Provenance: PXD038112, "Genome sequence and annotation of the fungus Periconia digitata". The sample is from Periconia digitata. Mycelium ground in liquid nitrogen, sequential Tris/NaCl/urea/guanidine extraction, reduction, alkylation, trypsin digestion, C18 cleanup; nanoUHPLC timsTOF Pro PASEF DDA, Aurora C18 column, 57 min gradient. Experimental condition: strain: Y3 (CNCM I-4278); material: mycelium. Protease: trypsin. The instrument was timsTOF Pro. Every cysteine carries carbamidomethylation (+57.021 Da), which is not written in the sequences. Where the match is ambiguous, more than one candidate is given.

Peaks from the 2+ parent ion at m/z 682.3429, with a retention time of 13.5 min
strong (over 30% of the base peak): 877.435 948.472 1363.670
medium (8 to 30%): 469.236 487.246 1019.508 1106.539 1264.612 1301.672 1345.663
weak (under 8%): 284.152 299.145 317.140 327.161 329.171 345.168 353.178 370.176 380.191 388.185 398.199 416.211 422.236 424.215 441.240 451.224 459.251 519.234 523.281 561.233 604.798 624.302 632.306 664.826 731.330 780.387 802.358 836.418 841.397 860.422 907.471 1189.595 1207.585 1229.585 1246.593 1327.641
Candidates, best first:
#1 VGTSAAPEQTGFAK, 99%
Calculated mass: 1362.6779 Da
Share of listed intensity explained: 75%
Cleavages seen: 9 of 13
Protein: Mitochondrial pyruvate carrier (PDIGIT_LOCUS1264, A0A9W4U3B1)
Location: 26-39
Order taken from the database: E8-Q9, G11-K14
Peak labels: b4-H2O (327.161); b5-H2O (398.199); b5 (416.211); y4 (422.236); a6 (459.251); b6-H2O (469.236); b6 (487.246); y5 (523.281); y7 (780.387); b9 (841.397); y8 (877.435); y9 (948.472); y10 (1019.508); y11 (1106.539); y12 (1207.585); y13-H2O (1246.593); y13 (1264.612); p (1363.670)